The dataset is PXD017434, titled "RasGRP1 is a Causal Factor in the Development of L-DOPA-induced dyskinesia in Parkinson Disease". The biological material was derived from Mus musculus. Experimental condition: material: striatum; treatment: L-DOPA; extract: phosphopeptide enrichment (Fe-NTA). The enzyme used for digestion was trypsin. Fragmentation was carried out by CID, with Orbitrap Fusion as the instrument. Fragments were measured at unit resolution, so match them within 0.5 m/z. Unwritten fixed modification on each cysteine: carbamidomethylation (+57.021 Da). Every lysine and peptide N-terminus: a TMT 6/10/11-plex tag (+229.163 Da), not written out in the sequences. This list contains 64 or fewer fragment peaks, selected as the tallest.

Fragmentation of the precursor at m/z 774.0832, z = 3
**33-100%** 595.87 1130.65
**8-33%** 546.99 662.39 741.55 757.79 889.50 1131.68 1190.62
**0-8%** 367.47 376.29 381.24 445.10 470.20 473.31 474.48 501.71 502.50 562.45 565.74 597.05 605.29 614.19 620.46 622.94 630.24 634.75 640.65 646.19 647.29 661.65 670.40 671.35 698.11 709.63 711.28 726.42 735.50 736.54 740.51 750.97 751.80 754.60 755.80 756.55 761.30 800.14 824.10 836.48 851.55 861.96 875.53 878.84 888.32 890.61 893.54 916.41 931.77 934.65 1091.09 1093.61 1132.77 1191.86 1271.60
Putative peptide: DLGFVQLQPPGDLAS[+79.9663]PK (near certain)
Modifications: phosphorylation on S15 | Formula: C97[13C]8H169N22[15N]2O32P | Matched intensity: 64% | Bonds covered: 8 of 16 | From protein: Erythrocyte membrane protein band 4.1 like 1 (Epb41l1, E9PV14) | Taxon: Mus musculus | Neutral mass: 2319.228 Da | Residues whose order the peaks leave open: D1-F4, V5-Q6, L7-Q8, P10-G11, D12-L13, A14-S15
Annotation: {"y9++": 595.87, "b8": 1130.65, "y9": 1190.62, "p-H3PO4+++": 741.55, "b8 isotope": 1131.68, "b6": 889.50, "b4": 662.39, "y9-H3PO4++": 546.99, "y2": 473.31, "y4": 711.28, "y5-H3PO4": 726.42, "y1": 376.29, "y8": 1093.61, "y2 isotope": 474.48, "b6 isotope": 890.61, "b15-H3PO4++": 875.53, "y6++": 470.20}